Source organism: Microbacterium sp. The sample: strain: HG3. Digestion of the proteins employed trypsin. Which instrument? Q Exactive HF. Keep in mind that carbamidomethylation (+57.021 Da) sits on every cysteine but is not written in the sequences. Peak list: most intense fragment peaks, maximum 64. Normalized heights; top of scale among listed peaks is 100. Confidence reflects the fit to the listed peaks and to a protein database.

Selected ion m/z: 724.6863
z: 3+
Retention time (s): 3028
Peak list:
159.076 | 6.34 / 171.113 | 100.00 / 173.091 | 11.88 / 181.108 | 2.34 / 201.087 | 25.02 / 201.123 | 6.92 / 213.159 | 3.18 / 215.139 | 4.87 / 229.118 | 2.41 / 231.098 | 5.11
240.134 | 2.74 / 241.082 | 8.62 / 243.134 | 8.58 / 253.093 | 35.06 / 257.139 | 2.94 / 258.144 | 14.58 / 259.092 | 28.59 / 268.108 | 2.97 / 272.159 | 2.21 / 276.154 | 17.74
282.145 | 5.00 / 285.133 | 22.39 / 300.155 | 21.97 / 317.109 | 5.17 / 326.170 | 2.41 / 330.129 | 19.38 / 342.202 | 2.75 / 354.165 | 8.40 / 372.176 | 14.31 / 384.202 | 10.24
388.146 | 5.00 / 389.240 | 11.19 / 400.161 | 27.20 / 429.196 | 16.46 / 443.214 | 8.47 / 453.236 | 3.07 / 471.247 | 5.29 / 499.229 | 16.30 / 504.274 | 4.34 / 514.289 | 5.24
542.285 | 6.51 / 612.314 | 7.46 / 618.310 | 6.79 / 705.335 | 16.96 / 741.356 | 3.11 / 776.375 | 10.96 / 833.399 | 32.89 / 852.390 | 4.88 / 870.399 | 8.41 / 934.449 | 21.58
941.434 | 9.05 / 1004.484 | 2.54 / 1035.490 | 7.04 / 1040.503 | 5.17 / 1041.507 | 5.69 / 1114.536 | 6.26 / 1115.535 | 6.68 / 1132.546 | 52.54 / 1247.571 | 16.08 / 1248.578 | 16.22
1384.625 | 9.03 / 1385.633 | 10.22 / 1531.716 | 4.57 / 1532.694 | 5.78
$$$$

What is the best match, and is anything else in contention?
* VAEEIVFHDPTTGASNDIEK (99%)

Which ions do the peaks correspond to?
m/z 276.154: y2+
m/z 389.240: y3+
m/z 504.274: y4+
m/z 618.310: y5+
m/z 705.335: y6+
m/z 776.375: y7+
m/z 833.399: y8+
m/z 934.449: y9+
m/z 1035.490: y10+
m/z 1132.546: y11+
m/z 1247.571: y12+
m/z 1384.625: y13+
m/z 1531.716: y14+
m/z 171.113: b2+
m/z 300.155: b3+
m/z 429.196: b4+
m/z 542.285: b5+
m/z 1040.503: b9+
m/z 258.144: y2-H2O+
m/z 1114.536: y11-H2O+
m/z 1115.535: y11-NH3+
m/z 282.145: b3-H2O+
m/z 1004.484: b19-H2O++
m/z 272.159: a3+
m/z 514.289: a5+
m/z 159.076: int TG
m/z 173.091: int AE-CO
m/z 201.087: int AE
m/z 201.123: int DI-CO
m/z 213.159: int IV
m/z 215.139: int EI-CO
m/z 229.118: int DI
m/z 231.098: int EE-CO
m/z 241.082: int EE-H2O
m/z 243.134: int EI
m/z 253.093: int HD
m/z 257.139: int FH-CO
m/z 259.092: int EE
m/z 285.133: int FH
m/z 317.109: int SND
m/z 330.129: int AEE
m/z 342.202: int EIV
m/z 354.165: int EEI-H2O
m/z 372.176: int EEI
m/z 384.202: int VFH
m/z 388.146: int ASND
m/z 400.161: int FHD
m/z 443.214: int AEEI
m/z 471.247: int EEIV
m/z 499.229: int VFHD
m/z 1041.507: b9+ isotope
m/z 1248.578: y12+ isotope
m/z 1385.633: y13+ isotope

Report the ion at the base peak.
The ion b2+ gives the peak at m/z 171.113; it corresponds to the first 2 residues (VA), charge 1+.

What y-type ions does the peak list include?
y2, y3, y4, y5, y6, y7, y8, y9, y10, y11, y12, y13 and y14.